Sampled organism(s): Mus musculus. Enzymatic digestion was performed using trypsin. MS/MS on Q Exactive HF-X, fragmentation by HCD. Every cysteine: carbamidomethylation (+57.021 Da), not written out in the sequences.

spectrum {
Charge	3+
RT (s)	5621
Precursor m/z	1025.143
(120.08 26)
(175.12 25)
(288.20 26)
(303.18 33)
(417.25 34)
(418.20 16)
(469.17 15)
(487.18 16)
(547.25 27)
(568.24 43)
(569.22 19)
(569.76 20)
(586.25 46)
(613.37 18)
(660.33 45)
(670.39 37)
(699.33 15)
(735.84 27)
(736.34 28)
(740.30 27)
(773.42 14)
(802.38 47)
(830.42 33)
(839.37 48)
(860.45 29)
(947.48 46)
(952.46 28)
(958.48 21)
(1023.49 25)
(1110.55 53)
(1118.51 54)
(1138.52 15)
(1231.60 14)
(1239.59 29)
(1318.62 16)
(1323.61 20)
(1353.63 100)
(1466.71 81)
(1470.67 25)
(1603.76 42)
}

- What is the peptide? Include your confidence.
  {"MGHGDEIVLADANFPTSSICQCGPVEIR": 0.99}

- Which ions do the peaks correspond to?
  120.08: Imm-F | 175.12: y1+ | 288.20: y2+ | 417.25: y3+ | 569.76: b11++ | 613.37: y5+ | 670.39: y6+ | 735.84: b14++ | 736.34: b14++ isotope | 740.30: b7+ | 802.38: y14++ | 830.42: y7+ | 839.37: b8+ | 952.46: b9+ | 958.48: y8+ | 1023.49: b10+ | 1118.51: y9+ | 1138.52: b11+ | 1231.60: y10+ | 1318.62: y11+ | 1323.61: b13+ | 1470.67: b14+ | 1603.76: y14+

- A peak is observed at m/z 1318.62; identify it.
  The peak at m/z 1318.62 belongs to y11+, i.e. the last 11 residues (SICQCGPVEIR), charge 1+.

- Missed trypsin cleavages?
  No site was missed.

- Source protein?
  Fucose mutarotase (Fuom, Q8R2K1), residues 22 to 49.